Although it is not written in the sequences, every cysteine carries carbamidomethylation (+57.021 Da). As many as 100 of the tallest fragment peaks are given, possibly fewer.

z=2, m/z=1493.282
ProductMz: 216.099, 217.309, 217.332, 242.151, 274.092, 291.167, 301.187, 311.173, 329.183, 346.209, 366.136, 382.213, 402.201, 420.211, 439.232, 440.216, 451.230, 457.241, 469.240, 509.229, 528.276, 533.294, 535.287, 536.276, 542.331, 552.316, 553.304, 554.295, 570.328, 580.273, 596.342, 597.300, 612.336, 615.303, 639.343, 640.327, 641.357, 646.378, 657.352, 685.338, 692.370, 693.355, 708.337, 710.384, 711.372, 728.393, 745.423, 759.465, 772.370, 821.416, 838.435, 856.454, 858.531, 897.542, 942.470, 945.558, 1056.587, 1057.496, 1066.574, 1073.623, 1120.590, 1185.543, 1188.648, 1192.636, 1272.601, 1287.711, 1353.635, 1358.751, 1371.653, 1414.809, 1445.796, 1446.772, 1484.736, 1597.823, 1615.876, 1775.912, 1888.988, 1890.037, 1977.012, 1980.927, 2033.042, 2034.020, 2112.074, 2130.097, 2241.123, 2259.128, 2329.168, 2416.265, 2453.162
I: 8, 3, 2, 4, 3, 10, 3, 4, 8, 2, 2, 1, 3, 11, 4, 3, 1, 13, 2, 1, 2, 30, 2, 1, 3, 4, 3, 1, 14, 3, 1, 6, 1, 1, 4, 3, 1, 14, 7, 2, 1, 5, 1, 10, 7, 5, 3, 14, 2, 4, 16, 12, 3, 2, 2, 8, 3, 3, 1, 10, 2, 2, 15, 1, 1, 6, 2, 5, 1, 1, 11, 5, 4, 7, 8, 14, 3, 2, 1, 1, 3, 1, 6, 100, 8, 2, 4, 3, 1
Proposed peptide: NTLQLSAQPGSLCGLSAVDQSVLILESGK
Confidence: 99%
Theoretical neutral mass: 2984.5489 Da | Explained intensity: 82% | Bonds covered: 23 of 28 | Order not fixed by the main ion series: N1-T2, G10-S11, G14-L15, S27-K29
Annotation: 216.099 -> b2, 242.151 -> internal-LQ, 291.167 -> y3, 301.187 -> a3, 311.173 -> b3-H2O, 329.183 -> b3, 402.201 -> y4-H2O, 420.211 -> y4, 439.232 -> b4-H2O, 440.216 -> b4-NH3, 457.241 -> b4, 533.294 -> y5, 542.331 -> a5, 552.316 -> b5-H2O, 553.304 -> b5-NH3, 570.328 -> b5, 639.343 -> b6-H2O, 640.327 -> b6-NH3, 646.378 -> y6, 657.352 -> b6, 710.384 -> b7-H2O, 711.372 -> b7-NH3, 728.393 -> b7, 759.465 -> y7, 838.435 -> b8-H2O, 856.454 -> b8, 858.531 -> y8, 945.558 -> y9, 1056.587 -> y10-NH3, 1073.623 -> y10, 1120.590 -> y22-H2O²⁺, 1188.648 -> y11, 1192.636 -> b12-H2O, 1287.711 -> y12, 1353.635 -> b13-NH3, 1358.751 -> y13, 1445.796 -> y14, 1615.876 -> y16, 1775.912 -> y17, 1888.988 -> y18, 2033.042 -> y20, 2112.074 -> y21-H2O, 2130.097 -> y21, 2241.123 -> y22-NH3, 2329.168 -> y23, 2416.265 -> y24

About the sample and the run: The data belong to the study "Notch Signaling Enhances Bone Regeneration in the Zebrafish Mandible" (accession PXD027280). Source species: Danio rerio. Sample conditions: material: regenerating mandible tissue. Digestion: trypsin. The mass spectrometer was Q Exactive HF. Charge deconvolution was applied to those fragments whose charge was readable.